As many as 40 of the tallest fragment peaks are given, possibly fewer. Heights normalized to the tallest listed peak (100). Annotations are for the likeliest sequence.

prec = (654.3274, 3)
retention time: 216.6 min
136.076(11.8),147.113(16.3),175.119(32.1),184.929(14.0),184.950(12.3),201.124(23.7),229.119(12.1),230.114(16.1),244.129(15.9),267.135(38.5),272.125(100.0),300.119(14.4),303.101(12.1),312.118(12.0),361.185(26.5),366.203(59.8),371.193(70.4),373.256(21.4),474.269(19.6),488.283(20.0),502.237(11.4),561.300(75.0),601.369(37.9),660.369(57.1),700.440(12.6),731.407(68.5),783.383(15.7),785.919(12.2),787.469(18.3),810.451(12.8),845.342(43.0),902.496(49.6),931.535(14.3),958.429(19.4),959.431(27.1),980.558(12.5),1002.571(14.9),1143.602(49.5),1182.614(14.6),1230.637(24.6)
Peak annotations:
175.119: y1 +R
361.185: y3 +GE
474.269: y4 +L
561.300: y5 +S
660.369: y6 +V
731.407: y7 +A
366.203: y7^2
1143.602: y11
1230.637: y12 +S
272.125: b2 +(+43.01)-DI
371.193: b3 +V
502.237: b4 +M
244.129: a2
201.124: internal-SL
230.114: internal-TQ
300.119: internal-SPD
Candidate sequences:
1) (+43.01)-DIVMTQSPDSLAVSLGER (very high, 99%)
Chemical formula: C81H137N23O31S | Cleavages seen: 11 of 17 | Source protein: Immunoglobulin kappa variable 4-1 (IGKV4-1, P06312) | Residues: 21-38 | Order taken from the database: D1-I2, T5-Q6, P8-L11, G16-E17

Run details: Taxon: Homo sapiens. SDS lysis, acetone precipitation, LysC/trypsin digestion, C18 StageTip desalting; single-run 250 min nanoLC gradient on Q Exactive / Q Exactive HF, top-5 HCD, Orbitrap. Experimental condition: material: high-grade serous ovarian tumour tissue; clinical group: high-grade serous ovarian cancer. The data were collected using HCD fragmentation.